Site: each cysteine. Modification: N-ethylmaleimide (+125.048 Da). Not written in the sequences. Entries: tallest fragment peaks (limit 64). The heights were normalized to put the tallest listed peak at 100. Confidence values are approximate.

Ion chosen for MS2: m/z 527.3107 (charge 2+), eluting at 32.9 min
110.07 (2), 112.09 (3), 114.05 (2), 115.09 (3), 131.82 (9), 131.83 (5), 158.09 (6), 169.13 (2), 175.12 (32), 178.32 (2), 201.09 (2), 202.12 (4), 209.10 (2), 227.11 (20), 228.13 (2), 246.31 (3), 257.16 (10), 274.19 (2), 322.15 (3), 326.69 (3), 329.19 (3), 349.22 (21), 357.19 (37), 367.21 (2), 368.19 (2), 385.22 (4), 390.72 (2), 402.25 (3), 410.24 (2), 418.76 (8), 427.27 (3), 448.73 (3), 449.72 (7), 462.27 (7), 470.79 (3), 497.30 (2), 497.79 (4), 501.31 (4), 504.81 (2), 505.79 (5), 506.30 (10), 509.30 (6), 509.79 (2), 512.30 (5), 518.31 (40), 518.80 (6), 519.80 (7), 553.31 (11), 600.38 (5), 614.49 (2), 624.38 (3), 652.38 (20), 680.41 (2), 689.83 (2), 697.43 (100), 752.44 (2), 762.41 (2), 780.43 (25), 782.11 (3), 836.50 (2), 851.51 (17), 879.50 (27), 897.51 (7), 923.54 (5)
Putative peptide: (ac)-ASRPVVQVR
Match probability: 0.99
Molecular formula: C45H80N16O13
Precursor error: -2.1 ppm
Matched intensity: 77%
Bond coverage: 8 of 8
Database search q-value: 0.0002
Stretches of unproven order: none
Interpreted peaks:
110.07 2 unassigned
112.09 3 R-NH3 immonium
114.05 2 b1
115.09 3 unassigned
131.82 9 unassigned
131.83 5 unassigned
158.09 6 y1-NH3
169.13 2 unassigned
175.12 32 y1
178.32 2 unassigned
201.09 2 b2
202.12 4 unassigned
209.10 2 unassigned
227.11 20 unassigned
228.13 2 int VQ
246.31 3 unassigned
257.16 10 y2-NH3
274.19 2 y2
322.15 3 unassigned
326.69 3 b6^2+
329.19 3 a3
349.22 21 y6^2+
357.19 37 b3
367.21 2 unassigned
368.19 2 unassigned
385.22 4 y3-NH3
390.72 2 b7^2+
402.25 3 y3
410.24 2 unassigned
418.76 8 y7-NH3^2+
427.27 3 y7^2+
448.73 3 unassigned
449.72 7 unassigned
462.27 7 y8-NH3^2+
470.79 3 y8^2+
497.30 2 unassigned
497.79 4 unassigned
501.31 4 y4
504.81 2 unassigned
505.79 5 unassigned
506.30 10 unassigned
509.30 6 unassigned
509.79 2 unassigned
512.30 5 unassigned
518.31 40 prec-H2O^2+
518.80 6 prec-NH3^2+
519.80 7 unassigned
553.31 11 b5
600.38 5 y5
614.49 2 unassigned
624.38 3 a6
652.38 20 b6
680.41 2 y6-NH3
689.83 2 unassigned
697.43 100 y6
752.44 2 a7
762.41 2 unassigned
780.43 25 b7
782.11 3 unassigned
836.50 2 y7-NH3
851.51 17 a8
879.50 27 b8
897.51 7 unassigned
923.54 5 y8-NH3

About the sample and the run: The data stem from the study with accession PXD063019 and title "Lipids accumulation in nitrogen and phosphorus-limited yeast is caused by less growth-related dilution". Organisms in this study: Yarrowia lipolytica and Rhodotorula toruloides. Sample conditions: strain: IFO0880; material: cells; method: label-free data-dependent acquisition, Orbitrap Fusion Lumos. Proteins were subjected to digestion with trypsin. Frag. method: HCD.